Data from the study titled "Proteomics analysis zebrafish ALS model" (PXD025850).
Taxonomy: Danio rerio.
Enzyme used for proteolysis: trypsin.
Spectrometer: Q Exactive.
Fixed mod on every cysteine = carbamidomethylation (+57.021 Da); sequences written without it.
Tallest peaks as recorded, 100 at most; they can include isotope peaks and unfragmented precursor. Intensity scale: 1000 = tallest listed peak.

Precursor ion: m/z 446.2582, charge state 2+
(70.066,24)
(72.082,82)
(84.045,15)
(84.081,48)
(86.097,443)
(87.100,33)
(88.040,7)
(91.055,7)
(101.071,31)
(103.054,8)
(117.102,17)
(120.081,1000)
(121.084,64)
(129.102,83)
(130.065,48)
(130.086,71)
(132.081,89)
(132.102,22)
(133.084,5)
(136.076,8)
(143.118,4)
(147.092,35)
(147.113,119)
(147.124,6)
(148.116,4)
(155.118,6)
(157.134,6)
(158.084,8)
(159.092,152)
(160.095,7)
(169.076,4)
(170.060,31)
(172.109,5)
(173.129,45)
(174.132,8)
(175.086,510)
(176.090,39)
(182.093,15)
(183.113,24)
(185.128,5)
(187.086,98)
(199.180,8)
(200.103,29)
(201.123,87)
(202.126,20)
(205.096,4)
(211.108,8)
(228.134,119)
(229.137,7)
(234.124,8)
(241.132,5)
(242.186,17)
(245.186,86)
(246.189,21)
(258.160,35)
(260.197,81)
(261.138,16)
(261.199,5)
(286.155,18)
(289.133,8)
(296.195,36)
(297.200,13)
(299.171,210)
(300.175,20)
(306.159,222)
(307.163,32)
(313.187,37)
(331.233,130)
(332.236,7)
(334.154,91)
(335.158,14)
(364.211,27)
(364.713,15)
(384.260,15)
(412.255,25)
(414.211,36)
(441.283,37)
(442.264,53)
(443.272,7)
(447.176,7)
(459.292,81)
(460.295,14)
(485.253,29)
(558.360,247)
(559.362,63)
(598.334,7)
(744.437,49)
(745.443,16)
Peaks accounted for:
| m/z | ion |
|---|---|
| 147.11 | y1 |
| 260.20 | y2 |
| 331.23 | y3 |
| 459.29 | y4 |
| 558.36 | y5 |
| 744.44 | y6 |
| 334.15 | b2 |
| 129.10 | y1-18 |
| 130.09 | y1-17 |
| 242.19 | y2-18 |
| 441.28 | y4-18 |
| 442.26 | y4-17 |
| 364.21 | y6-17^2+ |
| 306.16 | a2 |
| 157.13 | internal-AL-28 |
| 172.11 | internal-QA-28 |
| 185.13 | internal-AL |
| 200.10 | internal-QA |
| 228.13 | internal-VQ |
| 258.16 | internal-WV-28 |
| 286.16 | internal-WV |
| 299.17 | internal-VQA |
| 313.19 | internal-QAL |
| 412.26 | internal-VQAL |
| 414.21 | internal-WVQ |
| 485.25 | internal-WVQA |
| 72.08 | Imm-V |
| 84.05 | Imm-Q-17 |
| 84.08 | Imm-K-17 |
| 86.10 | Imm-L/I |
| 101.07 | Imm-Q |
| 120.08 | Imm-F |
| 159.09 | Imm-W |
| 87.10 | Imm-L/I 13C |
| 121.08 | Imm-F 13C |
| 148.12 | y1 13C |
| 160.10 | Imm-W 13C |
| 229.14 | internal-VQ 13C |
| 261.20 | y2 13C |
| 300.18 | internal-VQA 13C |
| 307.16 | a2 13C |
| 332.24 | y3 13C |
| 335.16 | b2 13C |
| 364.71 | y6-17^2+ 13C |
| 443.27 | y4-17 13C |
| 460.30 | y4 13C |
| 559.36 | y5 13C |
| 745.44 | y6 13C |
Call: FWVQALK
Assignment confidence: very high, 99%
Mods: none | Formula: C45H66N10O9 | Precursor error: +0.5 ppm | Share of listed intensity explained: 74% | Bonds covered: 6 of 6 | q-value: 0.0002 | Source protein: Myomesin 2a (myom2a, E7EYE1) | Protein positions: 1010-1016 | Precursor neutral mass: 890.502 Da